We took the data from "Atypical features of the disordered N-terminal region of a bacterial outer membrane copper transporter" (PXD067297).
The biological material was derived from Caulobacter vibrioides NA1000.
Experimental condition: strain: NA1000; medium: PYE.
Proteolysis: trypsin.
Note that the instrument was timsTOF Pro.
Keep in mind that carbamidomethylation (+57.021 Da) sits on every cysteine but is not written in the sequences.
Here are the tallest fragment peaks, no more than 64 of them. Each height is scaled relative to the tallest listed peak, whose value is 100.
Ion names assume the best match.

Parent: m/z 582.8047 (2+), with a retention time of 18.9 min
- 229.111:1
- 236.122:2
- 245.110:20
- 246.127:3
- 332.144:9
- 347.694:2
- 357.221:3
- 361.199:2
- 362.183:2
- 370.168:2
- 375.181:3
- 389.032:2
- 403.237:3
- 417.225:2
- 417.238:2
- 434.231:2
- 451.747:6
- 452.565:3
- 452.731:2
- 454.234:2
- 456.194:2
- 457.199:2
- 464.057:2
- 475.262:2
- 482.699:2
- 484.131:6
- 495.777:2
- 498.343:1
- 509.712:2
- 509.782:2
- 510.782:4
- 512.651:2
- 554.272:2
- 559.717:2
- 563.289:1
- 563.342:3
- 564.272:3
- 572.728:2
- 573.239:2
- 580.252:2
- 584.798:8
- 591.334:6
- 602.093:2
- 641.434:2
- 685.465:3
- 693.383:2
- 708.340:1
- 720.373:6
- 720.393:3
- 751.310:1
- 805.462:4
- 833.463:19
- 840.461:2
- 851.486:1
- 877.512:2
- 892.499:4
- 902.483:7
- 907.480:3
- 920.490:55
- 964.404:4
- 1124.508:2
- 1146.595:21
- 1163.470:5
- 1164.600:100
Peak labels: y2 +PE (245.110); y3 +S (332.144); b3 +LSR (357.221); b5 +PH (591.334); b6 +E (720.373); b7 +L (833.463); b7²⁺ (417.238); b8 +S (920.490); b8-H2O (902.483); b8-H2O²⁺ (451.747); a5 (563.342); a7 (805.462); a8 (892.499); precursor (1164.600); internal PHELS (564.272)
Likeliest peptide: LSRPHELSPE
How sure: 98%
Calculated monoisotopic mass: 1163.5935 Da; Share of listed intensity explained: 64%; Bonds covered: 5 of 9; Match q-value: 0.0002; Source protein: Oligoendopeptidase F (CCNA_03422, A0A0H3CEW3); Residues: 151-160; Organism: Caulobacter vibrioides; Peptide ends: one end was not made by the enzyme